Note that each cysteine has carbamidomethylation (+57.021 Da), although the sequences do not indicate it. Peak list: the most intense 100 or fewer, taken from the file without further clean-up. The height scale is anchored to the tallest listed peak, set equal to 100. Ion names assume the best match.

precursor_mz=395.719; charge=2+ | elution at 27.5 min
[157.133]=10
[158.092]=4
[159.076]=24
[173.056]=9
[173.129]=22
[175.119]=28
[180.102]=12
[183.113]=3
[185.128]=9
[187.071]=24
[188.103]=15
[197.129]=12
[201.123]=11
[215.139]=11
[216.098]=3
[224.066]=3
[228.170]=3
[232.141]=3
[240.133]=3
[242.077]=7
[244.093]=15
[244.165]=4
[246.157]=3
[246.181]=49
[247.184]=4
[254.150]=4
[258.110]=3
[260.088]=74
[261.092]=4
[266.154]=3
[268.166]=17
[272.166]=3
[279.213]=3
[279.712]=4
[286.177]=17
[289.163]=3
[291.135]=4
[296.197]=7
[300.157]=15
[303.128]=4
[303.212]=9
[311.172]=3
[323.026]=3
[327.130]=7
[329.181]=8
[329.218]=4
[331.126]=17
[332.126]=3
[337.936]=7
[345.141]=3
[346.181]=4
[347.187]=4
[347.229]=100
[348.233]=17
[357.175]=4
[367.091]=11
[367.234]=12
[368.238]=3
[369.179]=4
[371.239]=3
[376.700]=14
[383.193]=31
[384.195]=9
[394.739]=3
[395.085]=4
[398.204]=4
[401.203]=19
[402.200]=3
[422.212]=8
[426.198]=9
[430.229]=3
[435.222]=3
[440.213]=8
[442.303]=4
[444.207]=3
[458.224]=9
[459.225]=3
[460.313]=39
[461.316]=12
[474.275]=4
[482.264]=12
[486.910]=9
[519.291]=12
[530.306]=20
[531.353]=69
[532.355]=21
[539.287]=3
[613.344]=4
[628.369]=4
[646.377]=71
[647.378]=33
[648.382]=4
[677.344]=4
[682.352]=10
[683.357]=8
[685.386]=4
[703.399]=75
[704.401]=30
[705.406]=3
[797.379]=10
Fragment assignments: internal AI-CO 157.133, internal DA-CO 159.076, internal GD 173.056, internal TV-CO 173.129, internal TV-H2O 183.113, internal AI 185.128, internal DA 187.071, internal IT-H2O 197.129, internal TV 201.123, internal IT 215.139, y2-H2O 228.170, b3-H2O 242.077, internal GDA 244.093, y2 246.181, y2 M+1 247.184, b3 260.088, b3 M+1 261.092, internal AIT-H2O 268.166, internal AIT 286.177, internal DAI 300.157, a4 303.128, y3-H2O 329.218, b4 331.126, b4 M+1 332.126, y3 347.229, y3 M+1 348.233, internal GDAI 357.175, internal DAIT 401.203, b5-H2O 426.198, y4-H2O 442.303, b5 444.207, y4 460.313, y4 M+1 461.316, y5 531.353, y5 M+1 532.355, y6-H2O 628.369, y6 646.377, y6 M+1 647.378, y6 M+2 648.382, y7-H2O 685.386, y7 703.399, y7 M+1 704.401, y7 M+2 705.406
Putative IDs:
1. SGDAITVK	99%
Mods: none
Explained intensity: 70%
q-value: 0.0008
Order not shown by the fragments: V7-K8

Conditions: Enzymatic digestion was performed using trypsin. Mass spectrometer: Q Exactive.